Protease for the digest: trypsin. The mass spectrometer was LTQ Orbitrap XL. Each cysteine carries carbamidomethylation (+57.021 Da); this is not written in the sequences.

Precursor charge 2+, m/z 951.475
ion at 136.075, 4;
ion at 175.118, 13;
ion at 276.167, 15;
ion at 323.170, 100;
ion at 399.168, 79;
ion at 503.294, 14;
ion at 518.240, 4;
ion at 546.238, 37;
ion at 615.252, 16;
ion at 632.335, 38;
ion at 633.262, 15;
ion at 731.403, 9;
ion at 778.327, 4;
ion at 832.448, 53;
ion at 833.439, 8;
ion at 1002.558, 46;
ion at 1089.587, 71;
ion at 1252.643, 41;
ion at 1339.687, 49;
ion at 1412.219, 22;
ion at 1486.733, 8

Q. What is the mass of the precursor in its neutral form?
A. Multiplying (m/z − 1.00728) by 2 gives a neutral mass of 1900.935 Da.

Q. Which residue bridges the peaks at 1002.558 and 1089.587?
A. The step is 87.029; serine (S) has residue mass 87.032 and matches it.

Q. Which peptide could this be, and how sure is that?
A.
1. QVGMFSYSGLTVEQVTR (secure, 99%)

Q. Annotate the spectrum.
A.
* 175.118 = y1
* 276.167 = y2
* 503.294 = y4
* 632.335 = y5
* 731.403 = y6
* 832.448 = y7
* 1002.558 = y9
* 1089.587 = y10
* 1252.643 = y11
* 1339.687 = y12
* 1486.733 = y13
* 399.168 = b4-17
* 546.238 = b5-17
* 633.262 = b6-17
* 136.075 = Y immonium

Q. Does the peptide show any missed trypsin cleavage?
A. No missed cleavages.

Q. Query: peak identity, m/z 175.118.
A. What appears at m/z 175.118 is y1, namely the last residue (R), charge 1+.